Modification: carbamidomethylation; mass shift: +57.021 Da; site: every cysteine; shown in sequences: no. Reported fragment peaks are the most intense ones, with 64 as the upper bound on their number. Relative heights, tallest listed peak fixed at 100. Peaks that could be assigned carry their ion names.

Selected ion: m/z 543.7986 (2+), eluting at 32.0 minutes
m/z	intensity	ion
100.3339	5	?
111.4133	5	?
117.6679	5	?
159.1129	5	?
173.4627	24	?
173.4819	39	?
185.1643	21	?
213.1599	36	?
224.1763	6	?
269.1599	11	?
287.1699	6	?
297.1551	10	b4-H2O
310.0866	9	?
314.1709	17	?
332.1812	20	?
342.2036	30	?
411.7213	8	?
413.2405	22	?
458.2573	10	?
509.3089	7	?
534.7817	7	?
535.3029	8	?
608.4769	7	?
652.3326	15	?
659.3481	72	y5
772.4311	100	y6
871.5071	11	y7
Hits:
#1 AGSVLDQIQR | 90%
Elemental formula: C45H79N15O16 | Monoisotopic mass: 1085.5829 Da | Measured neutral mass: 1085.583 Da

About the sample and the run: The sample material stems from Schizosaccharomyces japonicus. Experimental condition: material: vegetative cells; genotype: Pab2-TurboID fusion; treatment: bait: Pab2-TurboID proximity labeling; extract: streptavidin enrichment of biotinylated proteins. The protease here was trypsin. The peptide ions were fragmented by HCD; the mass spectrometer was Orbitrap Fusion.